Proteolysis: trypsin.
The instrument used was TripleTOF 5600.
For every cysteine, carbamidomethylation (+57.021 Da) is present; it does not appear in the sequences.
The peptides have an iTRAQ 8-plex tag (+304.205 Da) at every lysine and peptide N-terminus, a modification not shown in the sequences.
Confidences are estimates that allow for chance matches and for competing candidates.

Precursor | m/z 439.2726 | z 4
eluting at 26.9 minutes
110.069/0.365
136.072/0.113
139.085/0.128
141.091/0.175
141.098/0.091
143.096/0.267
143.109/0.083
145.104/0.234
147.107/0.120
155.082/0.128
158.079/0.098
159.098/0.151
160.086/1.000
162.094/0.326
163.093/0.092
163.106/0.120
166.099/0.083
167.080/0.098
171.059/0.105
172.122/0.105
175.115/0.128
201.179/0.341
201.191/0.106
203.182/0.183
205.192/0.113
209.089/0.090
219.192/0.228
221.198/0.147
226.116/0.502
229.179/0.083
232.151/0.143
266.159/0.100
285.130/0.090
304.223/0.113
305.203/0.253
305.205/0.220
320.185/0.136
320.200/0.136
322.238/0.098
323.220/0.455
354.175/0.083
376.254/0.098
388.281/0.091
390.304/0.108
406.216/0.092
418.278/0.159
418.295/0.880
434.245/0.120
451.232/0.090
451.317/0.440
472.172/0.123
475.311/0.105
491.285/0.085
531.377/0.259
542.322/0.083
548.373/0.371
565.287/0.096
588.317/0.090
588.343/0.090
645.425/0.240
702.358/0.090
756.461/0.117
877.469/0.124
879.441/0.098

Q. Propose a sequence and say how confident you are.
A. LLPGAPQQPPK
Match confidence: 99%
Close rivals: none close

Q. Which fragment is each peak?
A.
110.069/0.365 [none]
136.072/0.113 [none]
139.085/0.128 [none]
141.091/0.175 [none]
141.098/0.091 [none]
143.096/0.267 [none]
143.109/0.083 [none]
145.104/0.234 [none]
147.107/0.120 [none]
155.082/0.128 [none]
158.079/0.098 [none]
159.098/0.151 [none]
160.086/1.000 [none]
162.094/0.326 [none]
163.093/0.092 [none]
163.106/0.120 [none]
166.099/0.083 [none]
167.080/0.098 [none]
171.059/0.105 [none]
172.122/0.105 [none]
175.115/0.128 [none]
201.179/0.341 [none]
201.191/0.106 [none]
203.182/0.183 [none]
205.192/0.113 [none]
209.089/0.090 [none]
219.192/0.228 [none]
221.198/0.147 [none]
226.116/0.502 [none]
229.179/0.083 [none]
232.151/0.143 [none]
266.159/0.100 [none]
285.130/0.090 [none]
304.223/0.113 [none]
305.203/0.253 [none]
305.205/0.220 [none]
320.185/0.136 [none]
320.200/0.136 [none]
322.238/0.098 [none]
323.220/0.455 [y3²⁺]
354.175/0.083 [int PQQ]
376.254/0.098 [none]
388.281/0.091 [none]
390.304/0.108 [a1]
406.216/0.092 [none]
418.278/0.159 [none]
418.295/0.880 [b1]
434.245/0.120 [none]
451.232/0.090 [int PQQP]
451.317/0.440 [y1]
472.172/0.123 [none]
475.311/0.105 [none]
491.285/0.085 [y6-NH3²⁺]
531.377/0.259 [b2]
542.322/0.083 [none]
548.373/0.371 [y2]
565.287/0.096 [none]
588.317/0.090 [none]
588.343/0.090 [none]
645.425/0.240 [y3]
702.358/0.090 [none]
756.461/0.117 [y4-NH3]
877.469/0.124 [none]
879.441/0.098 [none]

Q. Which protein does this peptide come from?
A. Synaptojanin-2 (Synj2, Q9D2G5), residues 1097 to 1107.